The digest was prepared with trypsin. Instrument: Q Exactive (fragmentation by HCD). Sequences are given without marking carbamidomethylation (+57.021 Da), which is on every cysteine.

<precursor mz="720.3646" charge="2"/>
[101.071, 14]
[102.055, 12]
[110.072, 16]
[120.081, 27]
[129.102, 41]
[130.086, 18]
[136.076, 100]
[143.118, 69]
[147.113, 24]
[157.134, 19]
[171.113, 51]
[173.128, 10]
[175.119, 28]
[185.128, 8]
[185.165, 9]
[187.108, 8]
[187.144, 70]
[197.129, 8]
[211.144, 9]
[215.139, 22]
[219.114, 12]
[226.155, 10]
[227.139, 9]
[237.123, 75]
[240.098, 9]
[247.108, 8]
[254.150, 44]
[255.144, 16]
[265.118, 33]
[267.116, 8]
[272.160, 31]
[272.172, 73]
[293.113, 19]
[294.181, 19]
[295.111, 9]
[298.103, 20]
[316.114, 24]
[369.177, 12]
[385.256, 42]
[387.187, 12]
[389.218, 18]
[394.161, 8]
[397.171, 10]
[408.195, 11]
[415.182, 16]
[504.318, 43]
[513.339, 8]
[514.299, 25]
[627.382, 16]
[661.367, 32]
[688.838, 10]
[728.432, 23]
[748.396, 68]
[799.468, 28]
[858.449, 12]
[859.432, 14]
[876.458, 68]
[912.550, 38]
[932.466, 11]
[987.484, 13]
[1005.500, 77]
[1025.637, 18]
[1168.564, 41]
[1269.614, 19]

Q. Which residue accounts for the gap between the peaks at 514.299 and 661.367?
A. With a residue mass of 147.068, phenylalanine (F) matches the gap of 147.068.

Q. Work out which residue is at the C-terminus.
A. The residue is arginine (R).

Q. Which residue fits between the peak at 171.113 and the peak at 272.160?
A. Difference 101.047, in line with threonine (T) (residue mass 101.048).

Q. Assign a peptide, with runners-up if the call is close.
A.
* GLTYEQSFELPR (firm)

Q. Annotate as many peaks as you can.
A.
- imm(Y), 136.076
- y(8), 1005.500
- TY-CO internal, 237.123
- y(2), 272.172
- LT-CO internal, 187.144
- a(2), 143.118
- y(6), 748.396
- y(7), 876.458
- b(2), 171.113
- b(3)-H2O, 254.150
- y(3), 385.256
- TY internal, 265.118
- y(5), 661.367
- b(3), 272.160
- y(1), 175.119
- imm(F), 120.081
- y(4), 514.299
- LT internal, 215.139
- y(10), 1269.614
- YE internal, 293.113
- y(2)-NH3, 255.144
- imm(Q), 101.071
- y(7)-NH3, 859.432
- y(8)-H2O, 987.484
- y(7)-H2O, 858.449
- imm(E), 102.055
- LP internal, 211.144
- TYE internal, 394.161
- TY-H2O internal, 247.108
- LT-H2O internal, 197.129
Likely also present: EADVILATGGPGLVK (2+), giving y(1) 147.113, b(3) 316.114, b(4) 415.182, y(5) 513.339, y(7) 627.382, y(8) 728.432, y(9) 799.468, y(10) 912.550, y(11) 1025.637